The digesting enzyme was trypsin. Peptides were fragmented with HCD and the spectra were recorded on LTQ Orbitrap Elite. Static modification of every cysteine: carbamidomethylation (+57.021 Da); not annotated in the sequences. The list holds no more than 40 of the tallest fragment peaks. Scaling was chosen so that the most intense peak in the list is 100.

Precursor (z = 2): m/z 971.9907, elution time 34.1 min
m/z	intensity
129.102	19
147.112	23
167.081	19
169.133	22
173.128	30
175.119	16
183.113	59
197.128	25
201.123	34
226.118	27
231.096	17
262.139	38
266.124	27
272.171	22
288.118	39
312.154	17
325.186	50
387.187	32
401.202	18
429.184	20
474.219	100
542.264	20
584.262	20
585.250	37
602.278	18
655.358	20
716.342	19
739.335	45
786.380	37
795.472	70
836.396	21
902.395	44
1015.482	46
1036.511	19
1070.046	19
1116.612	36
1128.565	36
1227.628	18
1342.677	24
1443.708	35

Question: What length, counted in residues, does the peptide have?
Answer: Residue count: 17.

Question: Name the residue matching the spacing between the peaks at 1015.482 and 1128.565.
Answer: Difference 113.083, in line with leucine or isoleucine (L/I) (residue mass 113.084).

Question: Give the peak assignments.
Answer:
| m/z | ion |
|---|---|
| 129.102 | y1-H2O |
| 147.112 | y1 |
| 173.128 | a2 |
| 183.113 | b2-H2O |
| 201.123 | b2 |
| 226.118 | QP internal |
| 231.096 | TE internal |
| 262.139 | y2 |
| 266.124 | HQ internal |
| 288.118 | TEG internal |
| 312.154 | b3-H2O |
| 387.187 | b4 |
| 401.202 | TEGL internal |
| 429.184 | YHQ internal |
| 474.219 | y4 |
| 584.262 | y5-H2O |
| 585.250 | y5-NH3 |
| 602.278 | y5 |
| 716.342 | b7 |
| 739.335 | y6 |
| 902.395 | y7 |
| 1015.482 | y8 |
| 1128.565 | y9 |
| 1227.628 | y10 |
| 1443.708 | y12 |

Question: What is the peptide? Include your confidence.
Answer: VTEGLTDVILYHQPDDK
Probability correct: 99%

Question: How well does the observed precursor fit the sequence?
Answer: Theoretical m/z = 971.9915, thus error = -0.8 ppm.